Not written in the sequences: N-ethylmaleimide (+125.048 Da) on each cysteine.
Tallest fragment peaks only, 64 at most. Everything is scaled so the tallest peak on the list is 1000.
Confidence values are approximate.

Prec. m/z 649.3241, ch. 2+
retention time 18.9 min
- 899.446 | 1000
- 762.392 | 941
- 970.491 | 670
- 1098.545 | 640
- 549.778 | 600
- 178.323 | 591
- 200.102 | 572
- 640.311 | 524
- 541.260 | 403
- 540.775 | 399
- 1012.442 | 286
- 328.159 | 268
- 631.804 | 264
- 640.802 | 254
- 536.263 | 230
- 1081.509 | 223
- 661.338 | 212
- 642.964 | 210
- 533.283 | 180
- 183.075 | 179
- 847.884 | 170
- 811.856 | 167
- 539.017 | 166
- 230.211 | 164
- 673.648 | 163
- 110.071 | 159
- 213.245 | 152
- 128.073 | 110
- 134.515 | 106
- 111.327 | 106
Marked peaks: H immonium (110.07) | b2-NH3 (183.08) | b2 (200.10) | b3 (328.16) | y5 (533.28) | b5 (536.26) | y10-H2O 2+ (540.78) | y10-NH3 2+ (541.26) | y10 2+ (549.78) | p-H2O 2+ (640.31) | p-NH3 2+ (640.80) | y6 (661.34) | y7 (762.39) | y8 (899.45) | y9 (970.49) | y10-NH3 (1081.51) | y10 (1098.55)
Shortlist:
- AQQAHTQMGGLR (confidence 0.99)
Precursor error: -1.6 ppm; Share of listed intensity explained: 74%; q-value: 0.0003; Precursor neutral mass: 1296.634 Da; Order taken from the database: A1-Q2, M8-R12

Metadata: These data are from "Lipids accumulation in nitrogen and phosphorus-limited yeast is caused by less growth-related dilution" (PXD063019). Species listed for the study: Yarrowia lipolytica and Rhodotorula toruloides. Recorded for this sample: strain: IFO0880; material: cells; method: label-free data-dependent acquisition, Orbitrap Fusion Lumos. Proteins were subjected to digestion with trypsin. Ion dissociation was performed by HCD.